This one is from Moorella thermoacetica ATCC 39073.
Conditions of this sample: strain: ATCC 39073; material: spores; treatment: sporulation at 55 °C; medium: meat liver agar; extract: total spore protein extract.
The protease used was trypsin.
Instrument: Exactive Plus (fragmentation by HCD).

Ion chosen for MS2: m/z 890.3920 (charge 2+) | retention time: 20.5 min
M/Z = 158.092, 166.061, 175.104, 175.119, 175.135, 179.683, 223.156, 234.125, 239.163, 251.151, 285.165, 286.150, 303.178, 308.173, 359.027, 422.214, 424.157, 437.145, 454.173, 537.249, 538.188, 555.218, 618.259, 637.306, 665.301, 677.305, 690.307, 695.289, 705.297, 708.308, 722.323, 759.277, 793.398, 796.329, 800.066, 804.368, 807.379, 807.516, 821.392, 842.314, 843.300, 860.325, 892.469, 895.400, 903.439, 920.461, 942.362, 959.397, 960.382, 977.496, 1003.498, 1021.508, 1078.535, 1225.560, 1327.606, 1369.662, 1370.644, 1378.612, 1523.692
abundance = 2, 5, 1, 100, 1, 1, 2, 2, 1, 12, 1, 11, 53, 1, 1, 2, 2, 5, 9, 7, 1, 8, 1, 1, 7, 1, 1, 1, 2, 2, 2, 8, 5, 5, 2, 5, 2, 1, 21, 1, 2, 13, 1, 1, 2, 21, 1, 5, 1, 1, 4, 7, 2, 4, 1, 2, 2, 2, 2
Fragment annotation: y1+ 175.119, y2+ 303.178, y3+ 454.173, y4+ 555.218, y6+ 759.277, y7+ 860.325, y8+ 959.397, b2+ 251.151, b3+ 308.173, b4+ 422.214, b6+ 665.301, b7+ 722.323, b8+ 821.392, b9+ 920.461, b10+ 1021.508, b11+ 1078.535, b12+ 1225.560, y1-NH3+ 158.092, y2-H2O+ 285.165, y2-NH3+ 286.150, y3-NH3+ 437.145, y4-NH3+ 538.188, y7-CH4SO+ 796.329, y7-H2O+ 842.314, y7-NH3+ 843.300, y8-CH4SO+ 895.400, y8-NH3+ 942.362, b7-NH3+ 705.297, b8-NH3+ 804.368, b9-NH3+ 903.439, b10-H2O+ 1003.498, a2+ 223.156, a6+ 637.306, a8+ 793.398, a9+ 892.469, internal HGND 424.157
Candidates:
1. IHGNDQGVVTGM[Oxidation]TC[Trioxidation]QR | probable, 90%
Calculated mass: 1778.7676 Da
Error: +1.0 ppm
Neutral mass: 1778.769 Da
Order not shown by the fragments: I1-H2, D5-Q6